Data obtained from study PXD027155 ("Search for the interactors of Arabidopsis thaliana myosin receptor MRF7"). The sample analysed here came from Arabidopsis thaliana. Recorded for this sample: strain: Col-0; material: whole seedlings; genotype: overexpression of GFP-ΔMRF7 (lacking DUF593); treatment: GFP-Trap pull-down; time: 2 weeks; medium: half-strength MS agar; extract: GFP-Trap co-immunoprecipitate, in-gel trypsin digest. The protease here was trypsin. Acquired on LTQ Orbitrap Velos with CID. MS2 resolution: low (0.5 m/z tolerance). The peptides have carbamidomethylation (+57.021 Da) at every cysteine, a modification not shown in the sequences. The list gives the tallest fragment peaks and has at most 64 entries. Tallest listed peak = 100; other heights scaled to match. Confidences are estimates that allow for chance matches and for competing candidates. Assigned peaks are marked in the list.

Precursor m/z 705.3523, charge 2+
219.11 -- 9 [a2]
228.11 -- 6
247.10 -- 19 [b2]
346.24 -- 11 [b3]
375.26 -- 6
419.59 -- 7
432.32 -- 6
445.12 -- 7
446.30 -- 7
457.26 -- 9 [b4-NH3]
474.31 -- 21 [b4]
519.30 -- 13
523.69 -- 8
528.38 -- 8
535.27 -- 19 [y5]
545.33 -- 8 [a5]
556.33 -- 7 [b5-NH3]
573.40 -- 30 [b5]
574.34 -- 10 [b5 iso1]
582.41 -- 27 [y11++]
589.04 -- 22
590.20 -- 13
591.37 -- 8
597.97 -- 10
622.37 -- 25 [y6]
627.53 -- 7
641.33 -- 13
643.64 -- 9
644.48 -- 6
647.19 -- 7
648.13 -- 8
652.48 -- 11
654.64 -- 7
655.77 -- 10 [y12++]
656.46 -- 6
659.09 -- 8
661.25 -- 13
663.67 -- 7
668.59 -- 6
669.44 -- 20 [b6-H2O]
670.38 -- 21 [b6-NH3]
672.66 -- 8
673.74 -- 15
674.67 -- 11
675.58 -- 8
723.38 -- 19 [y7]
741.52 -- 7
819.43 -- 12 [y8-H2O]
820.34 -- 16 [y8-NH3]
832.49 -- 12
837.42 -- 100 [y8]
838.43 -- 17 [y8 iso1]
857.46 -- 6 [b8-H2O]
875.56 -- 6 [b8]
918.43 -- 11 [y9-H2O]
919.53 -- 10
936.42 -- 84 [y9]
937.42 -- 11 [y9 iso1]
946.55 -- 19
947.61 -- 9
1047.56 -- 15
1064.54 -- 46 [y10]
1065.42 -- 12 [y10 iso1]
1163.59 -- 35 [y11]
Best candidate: VFVQVNTSGEDSK
How sure: 99%
Other contenders: none found
Mods: none; Formula: C60H96N16O23; Error: +4.7 ppm; Source protein: Pyridoxal phosphate homeostasis protein (At1g11930, Q944L8); Species: Arabidopsis thaliana; Observed mass: 1408.690 Da; Order not fixed by the main ion series: G9-K13